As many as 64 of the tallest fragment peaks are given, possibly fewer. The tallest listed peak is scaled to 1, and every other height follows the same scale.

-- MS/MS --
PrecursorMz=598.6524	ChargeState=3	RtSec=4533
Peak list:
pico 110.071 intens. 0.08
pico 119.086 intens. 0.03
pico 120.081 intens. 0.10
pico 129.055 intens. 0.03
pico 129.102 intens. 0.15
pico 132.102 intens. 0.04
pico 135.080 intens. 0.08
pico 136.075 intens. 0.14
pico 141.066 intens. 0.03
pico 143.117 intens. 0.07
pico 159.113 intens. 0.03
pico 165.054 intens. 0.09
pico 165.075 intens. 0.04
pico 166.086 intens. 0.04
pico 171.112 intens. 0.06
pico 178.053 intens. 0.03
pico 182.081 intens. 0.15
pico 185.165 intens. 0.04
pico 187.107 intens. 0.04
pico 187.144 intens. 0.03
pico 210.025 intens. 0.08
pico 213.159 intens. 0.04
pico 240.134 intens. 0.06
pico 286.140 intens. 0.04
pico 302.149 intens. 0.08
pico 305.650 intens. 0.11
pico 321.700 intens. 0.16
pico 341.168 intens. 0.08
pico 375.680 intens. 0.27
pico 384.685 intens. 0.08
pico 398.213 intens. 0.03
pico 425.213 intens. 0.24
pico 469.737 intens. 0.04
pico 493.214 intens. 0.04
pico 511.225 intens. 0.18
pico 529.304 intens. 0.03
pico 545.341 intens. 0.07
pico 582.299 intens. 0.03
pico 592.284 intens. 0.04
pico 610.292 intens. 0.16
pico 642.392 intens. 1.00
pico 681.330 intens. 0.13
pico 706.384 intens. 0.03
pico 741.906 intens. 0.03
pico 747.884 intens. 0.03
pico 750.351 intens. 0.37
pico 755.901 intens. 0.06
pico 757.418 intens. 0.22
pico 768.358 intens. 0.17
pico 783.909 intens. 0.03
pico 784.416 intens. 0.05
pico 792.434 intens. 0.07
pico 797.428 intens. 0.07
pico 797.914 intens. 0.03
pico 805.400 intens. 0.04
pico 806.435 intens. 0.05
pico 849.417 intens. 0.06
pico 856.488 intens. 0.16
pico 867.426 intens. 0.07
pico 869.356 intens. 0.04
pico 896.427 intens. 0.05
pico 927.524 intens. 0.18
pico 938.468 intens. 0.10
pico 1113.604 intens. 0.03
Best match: HGTGSAVASVAVDPSGRLL, probability 99%
PTMs: none
Formula: C76H128N24O26
Calculated mass: 1792.9432 Da
Mass error: -4.3 ppm
Share of listed intensity explained: 70%
Protein match: WD repeat-containing protein 47 (WDR47, O94967)
Stretches of unproven order: H1-A6, S15-L18
Fragment matches: y_6 at 642.392; b_9-H2O at 750.351; b_9-H2O^2 at 375.680; b_10-H2O^2 at 425.213; y_7 at 757.418; y_9 at 927.524; b_6 at 511.225; b_9 at 768.358; b_7 at 610.292; y_8 at 856.488; y_6^2 at 321.700; b_8 at 681.330; b_7^2 at 305.650; b_11 at 938.468; b_8^2 at 341.168; Imm-H at 110.071; b_9^2 at 384.685; y_5 at 545.341; b_10 at 867.426; internal-AV-CO at 143.117; internal-AV at 171.112; b_10-H2O at 849.417; internal-SV at 187.107; internal-AVD at 286.140; b_6-H2O at 493.214; b_7-H2O at 592.284; y_1 at 132.102; b_11^2 at 469.737; internal-SV-CO at 159.113; internal-PSGR at 398.213; a_7 at 582.299

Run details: Species sampled: Homo sapiens. The sample was digested using chymotrypsin. Fragmentation was carried out by HCD, with Q Exactive Plus as the instrument.